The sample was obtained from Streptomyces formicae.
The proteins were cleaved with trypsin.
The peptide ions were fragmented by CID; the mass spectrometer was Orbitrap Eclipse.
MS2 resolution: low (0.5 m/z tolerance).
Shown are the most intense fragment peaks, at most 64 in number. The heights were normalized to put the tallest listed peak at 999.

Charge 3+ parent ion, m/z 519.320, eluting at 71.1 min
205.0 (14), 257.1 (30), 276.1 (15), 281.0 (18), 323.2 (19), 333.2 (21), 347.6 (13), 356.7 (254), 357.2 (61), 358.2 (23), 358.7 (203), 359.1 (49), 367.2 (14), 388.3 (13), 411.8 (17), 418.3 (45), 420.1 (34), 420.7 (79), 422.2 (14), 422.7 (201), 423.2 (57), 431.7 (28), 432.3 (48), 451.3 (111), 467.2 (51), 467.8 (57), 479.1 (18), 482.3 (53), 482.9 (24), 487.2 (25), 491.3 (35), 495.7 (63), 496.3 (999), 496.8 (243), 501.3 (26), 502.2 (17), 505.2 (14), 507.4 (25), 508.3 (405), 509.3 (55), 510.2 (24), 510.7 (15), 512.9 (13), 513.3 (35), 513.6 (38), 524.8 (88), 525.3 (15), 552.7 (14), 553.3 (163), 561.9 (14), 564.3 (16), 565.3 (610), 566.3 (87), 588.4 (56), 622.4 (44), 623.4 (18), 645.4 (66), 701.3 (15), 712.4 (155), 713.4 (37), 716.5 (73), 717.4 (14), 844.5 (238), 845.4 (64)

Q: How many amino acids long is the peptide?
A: 10 residues.

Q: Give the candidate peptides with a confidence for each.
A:
* (+304.21)-IGIGAQFGGK(+304.21): very high, 99%

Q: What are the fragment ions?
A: y4(2+) 356.7; b5(2+) 358.7; b1 418.3; y5(2+) 420.7; b6(2+) 422.7; y1 451.3; y2-NH3 491.3; b7(2+) 496.3; y2 508.3; y2 isotope 509.3; b8(2+) 524.8; b9(2+) 553.3; y3 565.3; y3 isotope 566.3; b3 588.4; b4 645.4; y4 712.4; y4 isotope 713.4; b5 716.5; b5 isotope 717.4; b6 844.5; b6 isotope 845.4

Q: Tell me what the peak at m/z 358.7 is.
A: The peak at m/z 358.7 belongs to b5(2+), i.e. the first 5 residues (IGIGA), charge 2+.

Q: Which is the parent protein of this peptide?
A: Fumarate hydratase class I (J4032_05645, A0ABY3WFX1), residues 284 to 293; the same sequence is also encoded elsewhere (other genes: 1).

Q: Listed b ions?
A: b1, b3, b4, b5, b6, b7, b8 and b9.